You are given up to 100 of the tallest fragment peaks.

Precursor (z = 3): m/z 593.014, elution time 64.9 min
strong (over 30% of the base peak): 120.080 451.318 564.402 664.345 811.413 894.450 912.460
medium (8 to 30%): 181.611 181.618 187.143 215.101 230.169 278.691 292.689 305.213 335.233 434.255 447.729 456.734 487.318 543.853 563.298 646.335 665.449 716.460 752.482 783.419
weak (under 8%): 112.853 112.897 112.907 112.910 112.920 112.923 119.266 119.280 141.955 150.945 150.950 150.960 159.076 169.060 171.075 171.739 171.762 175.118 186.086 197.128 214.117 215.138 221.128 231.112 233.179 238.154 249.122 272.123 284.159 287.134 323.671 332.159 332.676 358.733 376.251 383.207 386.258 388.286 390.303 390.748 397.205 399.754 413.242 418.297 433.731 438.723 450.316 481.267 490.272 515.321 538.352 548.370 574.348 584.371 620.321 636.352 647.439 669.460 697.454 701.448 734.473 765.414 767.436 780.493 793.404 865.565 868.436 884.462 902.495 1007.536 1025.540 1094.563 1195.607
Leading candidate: [TMTpro]-EETFTLSTIK[TMTpro] (99%)
Elemental formula: C68[13C]14H135N13[15N]4O25
Monoisotopic mass: 1776.0166 Da
Share of listed intensity explained: 59%
Cleavages seen: 9 of 9
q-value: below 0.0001
Source protein: Coatomer subunit gamma-1 (COPG1, Q9Y678)
Protein's organism: Homo sapiens
Order not fixed by the main ion series: none
Peak labels: imm. F (120.080) | internal TL-CO (187.143) | internal TL-H2O (197.128) | internal TL (215.138) | internal TF-CO (221.128) | internal TF-H2O (231.112) | internal TF (249.122) | tag ion (305.213) | b1 (434.255) | y1 (451.318) | b2 (563.298) | y2 (564.402) | a3 (636.352) | b3-H2O (646.335) | y3-H2O (647.439) | b3 (664.345) | y3 (665.449) | y4-H2O (734.473) | y4 (752.482) | a4 (783.419) | b4-H2O (793.404) | b4 (811.413) | y5 (865.565) | a5 (884.462) | b5-H2O (894.450) | b5 (912.460) | b6-H2O (1007.536) | b6 (1025.540) | b7-H2O (1094.563) | b8-H2O (1195.607)

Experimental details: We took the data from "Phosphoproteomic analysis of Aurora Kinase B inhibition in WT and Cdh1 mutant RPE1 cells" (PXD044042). The biological material was derived from Homo sapiens. Experimental condition: strain: RPE1; material: cells; tmt mix: wild type and Cdh1 mutant, barasertib and untreated. The digesting enzyme was trypsin. Measured on Orbitrap Eclipse (HCD).